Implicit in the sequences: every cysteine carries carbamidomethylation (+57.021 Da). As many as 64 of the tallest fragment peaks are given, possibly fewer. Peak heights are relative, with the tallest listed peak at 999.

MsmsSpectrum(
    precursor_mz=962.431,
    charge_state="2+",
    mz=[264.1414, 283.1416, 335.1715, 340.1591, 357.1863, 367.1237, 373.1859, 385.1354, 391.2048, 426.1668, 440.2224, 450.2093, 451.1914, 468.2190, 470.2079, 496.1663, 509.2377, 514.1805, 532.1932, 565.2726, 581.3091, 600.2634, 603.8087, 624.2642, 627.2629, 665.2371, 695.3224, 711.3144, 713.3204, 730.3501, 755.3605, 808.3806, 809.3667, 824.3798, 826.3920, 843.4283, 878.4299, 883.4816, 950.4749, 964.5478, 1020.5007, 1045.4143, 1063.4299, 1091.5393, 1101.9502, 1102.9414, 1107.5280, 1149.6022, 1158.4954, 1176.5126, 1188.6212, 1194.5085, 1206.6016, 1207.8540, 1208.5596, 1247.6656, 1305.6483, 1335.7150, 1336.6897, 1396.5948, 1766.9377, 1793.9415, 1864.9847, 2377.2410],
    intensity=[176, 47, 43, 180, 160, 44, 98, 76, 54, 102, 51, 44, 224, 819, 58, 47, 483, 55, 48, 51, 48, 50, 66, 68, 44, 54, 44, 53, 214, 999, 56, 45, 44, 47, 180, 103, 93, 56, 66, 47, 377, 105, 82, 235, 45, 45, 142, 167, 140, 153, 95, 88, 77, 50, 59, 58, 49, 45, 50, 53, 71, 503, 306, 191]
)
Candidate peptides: {"LEDGTEFDSSLPQNQPF": 0.60, "none of these": 0.40}
Precursor neutral mass: 1922.847 Da
Peaks accounted for:
391.2048,y3
730.3501,y6
843.4283,y7
1194.5085,b11
373.1859,y3-H2O
713.3204,y6-NH3
627.2629,b6-H2O
1063.4299,b10-H2O
1176.5126,b11-H2O
340.1591,PQN internal
468.2190,PQNQ internal
565.2726,PQNQP internal

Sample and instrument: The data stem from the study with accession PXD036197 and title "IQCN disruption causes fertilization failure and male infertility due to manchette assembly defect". Taxonomy: Mus musculus. Conditions of this sample: strain: C57BL/6J; material: testis; time: 8 weeks of age; extract: calmodulin immunoprecipitation eluate. Proteins were cut into peptides with trypsin. Spectrometer: Q Exactive HF. Where isotope peaks gave a fragment's charge, it was converted to its singly charged m/z.